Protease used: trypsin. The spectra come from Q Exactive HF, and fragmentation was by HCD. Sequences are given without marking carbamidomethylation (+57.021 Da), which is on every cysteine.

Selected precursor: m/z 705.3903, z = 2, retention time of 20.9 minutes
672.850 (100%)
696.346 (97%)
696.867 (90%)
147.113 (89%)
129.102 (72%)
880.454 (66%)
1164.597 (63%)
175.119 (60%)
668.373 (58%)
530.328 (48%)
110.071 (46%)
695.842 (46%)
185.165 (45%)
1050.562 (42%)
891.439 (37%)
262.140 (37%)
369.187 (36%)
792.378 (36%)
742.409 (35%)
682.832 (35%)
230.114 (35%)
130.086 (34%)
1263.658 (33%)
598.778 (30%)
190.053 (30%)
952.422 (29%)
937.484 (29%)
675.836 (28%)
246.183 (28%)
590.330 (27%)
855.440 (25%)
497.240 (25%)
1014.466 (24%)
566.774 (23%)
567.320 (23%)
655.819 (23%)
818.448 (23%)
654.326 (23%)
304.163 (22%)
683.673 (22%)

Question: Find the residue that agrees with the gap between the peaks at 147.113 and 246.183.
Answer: Delta = 99.070; match: valine (V) (residue mass 99.068).

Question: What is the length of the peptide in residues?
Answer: It has 13 residues.

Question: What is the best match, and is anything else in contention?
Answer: RPDVVTPN(+0.98)GLNVK
Match confidence: high, 99%

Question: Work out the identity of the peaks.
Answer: y1-H2O at 129.102 | y1-NH3 at 130.086 | y1 at 147.113 | y2 at 246.183 | b3 at 369.187 | y5 at 530.328 | b5 at 567.320 | b6 at 668.373 | prec-NH3++ at 696.867 | y7 at 742.409 | b8 at 880.454 | b9 at 937.484 | b10 at 1050.562 | b11 at 1164.597 | b12 at 1263.658

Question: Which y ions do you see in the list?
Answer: y1, y2, y5 and y7.

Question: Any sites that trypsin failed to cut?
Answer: None present.

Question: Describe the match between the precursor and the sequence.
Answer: The deviation from the calculated m/z of 705.3910 is -1.0 ppm.